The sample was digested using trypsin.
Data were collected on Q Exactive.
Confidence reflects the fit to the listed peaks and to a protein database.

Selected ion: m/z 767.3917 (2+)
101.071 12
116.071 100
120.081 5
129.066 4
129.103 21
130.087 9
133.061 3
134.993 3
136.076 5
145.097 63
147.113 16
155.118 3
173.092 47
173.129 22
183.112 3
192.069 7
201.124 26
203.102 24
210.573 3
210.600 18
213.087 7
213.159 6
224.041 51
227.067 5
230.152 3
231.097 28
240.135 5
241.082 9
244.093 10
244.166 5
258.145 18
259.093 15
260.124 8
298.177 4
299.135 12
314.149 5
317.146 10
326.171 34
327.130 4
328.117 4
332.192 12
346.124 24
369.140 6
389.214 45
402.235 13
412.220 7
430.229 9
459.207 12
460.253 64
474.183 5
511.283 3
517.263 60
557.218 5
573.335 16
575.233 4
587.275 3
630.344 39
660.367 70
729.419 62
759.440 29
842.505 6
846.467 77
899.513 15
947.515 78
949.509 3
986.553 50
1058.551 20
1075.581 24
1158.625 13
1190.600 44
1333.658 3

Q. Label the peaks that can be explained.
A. 147.113 y(1) +K, 332.192 y(3) +GQ, 389.214 y(4) +G, 460.253 y(5) +A, 573.335 y(6) +I, 660.367 y(7) +S, 759.440 y(8) +V, 846.467 y(9) +S, 947.515 y(10) +T, 1075.581 y(11) +Q, 1190.600 y(12) +D, 1333.658 y(13) +E(+14.02), 201.124 b(2) +LS, 459.207 b(4) +E(+14.02)D, 129.103 y(1)-H2O, 130.087 y(1)-NH3, 258.145 y(2)-NH3, 1058.551 y(11)-NH3, 183.112 b(2)-H2O, 326.171 b(3)-H2O, 173.129 a(2), 129.066 internal AG, 203.102 internal SE(+14.02)-CO, 213.087 internal SE(+14.02)-H2O, 231.097 internal SE(+14.02), 241.082 internal E(+14.02)D-H2O, 244.093 internal DQ, 259.093 internal E(+14.02)D, 299.135 internal QTS-H2O, 314.149 internal AGGQ, 317.146 internal QTS, 346.124 internal SE(+14.02)D, 474.183 internal SE(+14.02)DQ, 101.071 imm. Q

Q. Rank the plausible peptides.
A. LSE(+14.02)DQTSVSIAGGQK, 90%

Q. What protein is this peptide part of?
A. 3-phosphoshikimate 1-carboxyvinyltransferase (aroA, P20691), residues 205 to 219.

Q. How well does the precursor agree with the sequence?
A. Calculation gives m/z 767.3914, hence an error of +0.4 ppm.